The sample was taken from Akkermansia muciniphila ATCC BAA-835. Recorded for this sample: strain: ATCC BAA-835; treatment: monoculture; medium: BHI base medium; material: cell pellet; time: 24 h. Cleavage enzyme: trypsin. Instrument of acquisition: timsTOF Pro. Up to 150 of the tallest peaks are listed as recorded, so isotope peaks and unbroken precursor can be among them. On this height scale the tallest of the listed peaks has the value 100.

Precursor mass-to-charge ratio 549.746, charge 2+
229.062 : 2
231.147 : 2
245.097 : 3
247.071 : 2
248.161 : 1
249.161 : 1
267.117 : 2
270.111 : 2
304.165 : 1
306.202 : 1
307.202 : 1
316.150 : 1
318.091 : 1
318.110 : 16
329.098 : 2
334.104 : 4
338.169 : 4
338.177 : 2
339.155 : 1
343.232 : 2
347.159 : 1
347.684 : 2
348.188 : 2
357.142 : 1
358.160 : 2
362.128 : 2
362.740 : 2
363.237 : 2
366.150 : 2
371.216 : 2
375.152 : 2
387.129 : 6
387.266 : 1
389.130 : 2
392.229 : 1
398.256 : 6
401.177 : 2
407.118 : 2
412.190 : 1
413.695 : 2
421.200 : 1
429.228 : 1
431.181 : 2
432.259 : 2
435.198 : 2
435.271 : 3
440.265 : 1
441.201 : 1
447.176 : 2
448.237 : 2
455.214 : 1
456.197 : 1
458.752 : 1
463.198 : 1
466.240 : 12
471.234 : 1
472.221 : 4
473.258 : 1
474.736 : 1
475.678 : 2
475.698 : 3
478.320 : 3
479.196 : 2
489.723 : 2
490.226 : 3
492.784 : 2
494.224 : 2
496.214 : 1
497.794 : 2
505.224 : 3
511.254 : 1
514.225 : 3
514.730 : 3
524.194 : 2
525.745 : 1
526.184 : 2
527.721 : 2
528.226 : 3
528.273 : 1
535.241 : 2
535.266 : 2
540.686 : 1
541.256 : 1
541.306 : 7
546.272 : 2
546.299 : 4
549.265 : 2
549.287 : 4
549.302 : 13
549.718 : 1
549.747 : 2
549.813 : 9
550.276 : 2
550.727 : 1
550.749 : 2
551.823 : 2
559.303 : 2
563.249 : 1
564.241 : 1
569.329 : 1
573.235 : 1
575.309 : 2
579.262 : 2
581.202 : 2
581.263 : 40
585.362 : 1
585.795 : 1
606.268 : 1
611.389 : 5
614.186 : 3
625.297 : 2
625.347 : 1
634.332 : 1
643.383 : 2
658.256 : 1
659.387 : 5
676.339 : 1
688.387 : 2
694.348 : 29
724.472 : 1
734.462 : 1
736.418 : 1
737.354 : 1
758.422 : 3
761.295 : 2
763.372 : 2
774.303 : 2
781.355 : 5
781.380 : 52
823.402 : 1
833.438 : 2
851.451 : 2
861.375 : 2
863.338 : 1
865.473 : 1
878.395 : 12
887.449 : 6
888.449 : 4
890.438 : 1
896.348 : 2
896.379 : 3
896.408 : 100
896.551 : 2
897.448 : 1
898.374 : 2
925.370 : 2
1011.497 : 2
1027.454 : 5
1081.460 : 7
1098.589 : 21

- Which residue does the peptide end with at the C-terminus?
  Arginine [R].

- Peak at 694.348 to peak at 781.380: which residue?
  Observed 87.032, residue mass 87.032, matched to serine (S).

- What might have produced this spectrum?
  AMDSLDQYR (confidence 99%)

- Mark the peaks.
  [(896.41, "y(7)"), (781.38, "y(6)"), (581.26, "y(4)"), (694.35, "y(5)"), (318.11, "b(3)"), (878.40, "y(7)-H2O"), (466.24, "y(3)"), (387.13, "b(4)-H2O"), (1027.45, "y(8)"), (334.10, "int. MDS"), (514.23, "y(8)^2+"), (514.73, "y(8)^2+ M+1"), (505.22, "y(8)-H2O^2+"), (549.75, "precursor^2+"), (338.18, "y(2)"), (763.37, "y(6)-H2O"), (247.07, "int. MD"), (347.68, "y(5)^2+"), (316.15, "int. DSL"), (563.25, "y(4)-H2O"), (564.24, "y(4)-NH3"), (676.34, "y(5)-H2O")]

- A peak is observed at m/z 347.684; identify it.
  That peak, m/z 347.684, is y(5)^2+: the last 5 residues (LDQYR), charge 2+.

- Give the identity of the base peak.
  The ion y(7) accounts for m/z 896.408: the last 7 residues (DSLDQYR), charge 1+.